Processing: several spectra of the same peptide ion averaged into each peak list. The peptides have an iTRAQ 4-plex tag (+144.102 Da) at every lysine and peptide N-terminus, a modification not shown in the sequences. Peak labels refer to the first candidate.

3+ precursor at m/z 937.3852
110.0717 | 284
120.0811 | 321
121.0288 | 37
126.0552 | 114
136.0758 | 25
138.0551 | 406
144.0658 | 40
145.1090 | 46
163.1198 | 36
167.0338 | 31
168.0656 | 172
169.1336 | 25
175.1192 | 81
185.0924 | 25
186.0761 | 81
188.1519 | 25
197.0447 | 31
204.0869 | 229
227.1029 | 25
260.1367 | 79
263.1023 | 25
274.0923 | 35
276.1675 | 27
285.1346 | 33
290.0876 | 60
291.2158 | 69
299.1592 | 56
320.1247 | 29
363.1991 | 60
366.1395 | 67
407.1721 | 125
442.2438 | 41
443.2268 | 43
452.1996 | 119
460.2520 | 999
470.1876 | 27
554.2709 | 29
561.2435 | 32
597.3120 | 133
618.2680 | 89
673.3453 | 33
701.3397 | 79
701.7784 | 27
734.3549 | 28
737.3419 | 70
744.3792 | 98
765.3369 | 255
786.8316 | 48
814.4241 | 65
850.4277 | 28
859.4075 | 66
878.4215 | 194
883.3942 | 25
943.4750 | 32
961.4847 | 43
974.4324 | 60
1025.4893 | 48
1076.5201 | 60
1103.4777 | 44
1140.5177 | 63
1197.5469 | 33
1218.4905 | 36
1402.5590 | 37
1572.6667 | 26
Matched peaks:
y4+: 460.25
F immonium: 120.08
H immonium: 110.07
b6+: 765.34
b7+: 878.42
y5+: 597.31
b2+: 407.17
y6+: 744.38
b5+: 618.27
y1+: 175.12
b6-CH4SO+: 701.34
b1+: 260.14
a6+: 737.34
y7+: 859.41
b7-CH4SO+: 814.42
b9+: 1140.52
b9-CH4SO+: 1076.52
y3+: 363.20
y8+: 974.43
y5++: 299.16
b8+: 1025.49
y14-H3PO4++: 786.83
cleaved tag: 145.11
y9+: 1103.48
b8-CH4SO+: 961.48
y4-NH3+: 443.23
y4-H2O+: 442.24
y12-H3PO4+: 1402.56
internal FH: 285.13
b10+: 1197.55
b4+: 561.24
b5-CH4SO+: 554.27
internal FDG: 320.12
a7+: 850.43
y2+: 276.17
y12-H3PO4++: 701.78
y14-H3PO4+: 1572.67
internal PS: 185.09
internal FD: 263.10
Proposed peptides:
1) DM[+15.9949]PGGFLFDGLS[+79.9663]DDEDDFHPSTR (prob. 0.99)
Mods: oxidation on M2 and phosphorylation on S12
Molecular formula: C115[13C]3H169N29[15N]O46PS
Theoretical neutral mass: 2809.1337 Da
Matched intensity: 68%
Backbone bonds with an ion: 18 of 22
From protein: Ubiquitin-like protein 7 (Ubl7, Q91W67)
Location: 219-241
Taxon: Mus musculus

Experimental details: Species of origin: Mus musculus. MS2 fragmentation method: HCD.